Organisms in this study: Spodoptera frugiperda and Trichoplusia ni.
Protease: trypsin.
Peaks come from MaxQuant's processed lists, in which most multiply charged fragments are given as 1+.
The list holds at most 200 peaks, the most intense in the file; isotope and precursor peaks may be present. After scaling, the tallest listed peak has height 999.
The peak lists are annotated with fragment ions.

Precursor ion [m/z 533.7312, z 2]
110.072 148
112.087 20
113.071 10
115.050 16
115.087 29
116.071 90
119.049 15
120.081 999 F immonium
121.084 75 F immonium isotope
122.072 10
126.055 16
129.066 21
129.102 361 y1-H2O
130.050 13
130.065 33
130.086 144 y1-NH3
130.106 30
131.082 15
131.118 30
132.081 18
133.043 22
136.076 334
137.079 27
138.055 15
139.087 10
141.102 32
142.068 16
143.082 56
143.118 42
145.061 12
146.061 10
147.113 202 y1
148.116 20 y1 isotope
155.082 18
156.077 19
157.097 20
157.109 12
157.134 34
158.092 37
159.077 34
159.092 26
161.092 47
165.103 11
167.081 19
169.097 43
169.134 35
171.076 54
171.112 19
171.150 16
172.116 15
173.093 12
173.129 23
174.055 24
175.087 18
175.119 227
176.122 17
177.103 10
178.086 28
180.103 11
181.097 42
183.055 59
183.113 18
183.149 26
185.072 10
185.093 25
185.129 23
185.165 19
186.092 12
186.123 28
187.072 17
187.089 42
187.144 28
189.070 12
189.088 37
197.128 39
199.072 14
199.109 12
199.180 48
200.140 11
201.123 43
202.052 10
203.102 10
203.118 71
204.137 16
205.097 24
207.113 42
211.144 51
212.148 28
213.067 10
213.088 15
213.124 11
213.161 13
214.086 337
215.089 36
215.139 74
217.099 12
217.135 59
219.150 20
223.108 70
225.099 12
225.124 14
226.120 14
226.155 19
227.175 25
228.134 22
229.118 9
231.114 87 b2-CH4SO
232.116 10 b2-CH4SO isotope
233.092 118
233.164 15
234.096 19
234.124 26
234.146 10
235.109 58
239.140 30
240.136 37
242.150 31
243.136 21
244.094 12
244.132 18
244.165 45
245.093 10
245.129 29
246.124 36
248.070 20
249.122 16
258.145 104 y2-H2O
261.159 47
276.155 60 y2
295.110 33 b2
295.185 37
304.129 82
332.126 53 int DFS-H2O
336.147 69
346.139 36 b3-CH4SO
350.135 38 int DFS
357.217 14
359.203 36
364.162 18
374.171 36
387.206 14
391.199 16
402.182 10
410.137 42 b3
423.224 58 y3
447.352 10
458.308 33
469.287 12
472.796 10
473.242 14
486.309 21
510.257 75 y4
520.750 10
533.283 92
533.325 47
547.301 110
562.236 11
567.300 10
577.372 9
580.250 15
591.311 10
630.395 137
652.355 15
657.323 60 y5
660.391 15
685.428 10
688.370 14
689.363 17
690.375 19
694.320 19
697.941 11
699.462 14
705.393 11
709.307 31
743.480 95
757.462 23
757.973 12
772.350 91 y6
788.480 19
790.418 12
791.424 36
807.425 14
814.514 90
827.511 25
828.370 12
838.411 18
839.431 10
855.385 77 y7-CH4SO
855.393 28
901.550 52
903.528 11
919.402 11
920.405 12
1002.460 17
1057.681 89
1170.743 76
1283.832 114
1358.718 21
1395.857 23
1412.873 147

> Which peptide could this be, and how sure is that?
* FM[+15.9949]DFSFEK (secure)

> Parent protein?
ubiquitinyl hydrolase 1 (LOC118275880, A0A9R0DQ80, Spodoptera frugiperda), residues 2115 to 2122 (shared; other genes: 2).

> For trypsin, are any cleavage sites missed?
No missed sites.